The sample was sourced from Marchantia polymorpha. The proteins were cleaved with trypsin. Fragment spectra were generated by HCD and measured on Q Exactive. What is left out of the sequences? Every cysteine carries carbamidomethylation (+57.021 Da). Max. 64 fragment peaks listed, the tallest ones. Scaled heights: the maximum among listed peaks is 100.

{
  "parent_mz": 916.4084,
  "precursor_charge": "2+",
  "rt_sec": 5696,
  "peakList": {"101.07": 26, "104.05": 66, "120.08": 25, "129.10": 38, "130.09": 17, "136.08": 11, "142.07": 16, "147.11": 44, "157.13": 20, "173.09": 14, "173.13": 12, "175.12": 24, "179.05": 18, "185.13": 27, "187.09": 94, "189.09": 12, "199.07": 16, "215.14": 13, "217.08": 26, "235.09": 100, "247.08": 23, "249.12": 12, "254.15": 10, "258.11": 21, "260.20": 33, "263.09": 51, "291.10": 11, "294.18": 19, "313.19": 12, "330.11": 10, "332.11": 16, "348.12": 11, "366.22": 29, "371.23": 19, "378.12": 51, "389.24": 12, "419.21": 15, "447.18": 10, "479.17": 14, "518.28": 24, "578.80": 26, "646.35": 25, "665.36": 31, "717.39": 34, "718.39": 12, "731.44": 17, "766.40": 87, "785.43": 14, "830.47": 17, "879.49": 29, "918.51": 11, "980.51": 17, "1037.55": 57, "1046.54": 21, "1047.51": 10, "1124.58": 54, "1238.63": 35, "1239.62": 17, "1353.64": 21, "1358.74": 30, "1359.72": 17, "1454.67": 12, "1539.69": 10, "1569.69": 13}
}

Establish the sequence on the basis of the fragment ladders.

The 2+ precursor at m/z 916.4084 corresponds to a neutral mass of 1830.802 Da.

y series | from C-terminus | start H2O + H+ (19.018):
y1 147.11: +128.09 = K
y2 260.20: +113.09 = L/I
y3 389.24: +129.04 = E
y4 518.28: +129.04 = E
y5 665.36: +147.08 = F
y6 766.40: +101.04 = T
y7 879.49: +113.09 = L/I
y9 1037.55: +158.06 = a gap that fits A + S, or G + T (order open)
y10 1124.58: +87.03 = S
y11 1238.63: +114.05 = N
MH+ exceeds the last y ion by 593.18, corresponding to a stretch of undetermined residues

Take a proton (1.007) as the start and read the b series from the N-terminus:
b2 263.09: +262.08 = a gap that fits D + F, or M + M (order open)
b3 378.12: +115.03 = D
b4 479.17: +101.05 = T

Between the cleavages of b 479.17 and y 1238.63, by the precursor mass: 115.02 = D

So far the sequence reads {262.08}DTDNS{158.06}LTFEELK, with masses in place of the unread parts. Leu and Ile weigh the same, so both are written L.

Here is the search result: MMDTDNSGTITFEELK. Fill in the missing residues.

Gap 262.08 -> MM (262.081)
Gap 158.06 -> GT (158.069)
Its calculated mass is 1830.802 Da, and the precursor gives 1830.802.

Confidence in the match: 99%
Ion assignments: 235.09: a2, 766.40: y6, 104.05: immonium M, 1037.55: y9, 1124.58: y10, 378.12: b3, 263.09: b2, 147.11: y1, 129.10: y1-H2O, 1238.63: y11, 260.20: y2, 665.36: y5, 879.49: y7, 217.08: int DT, 120.08: immonium F, 518.28: y4, 247.08: int MD, 371.23: y3-H2O, 130.09: y1-NH3, 332.11: int DTD, 199.07: int DT-H2O, 479.17: b4, 215.14: int TI, 249.12: int TF, 189.09: int DT-CO, 389.24: y3, 348.12: int MDT, 330.11: int MDT-H2O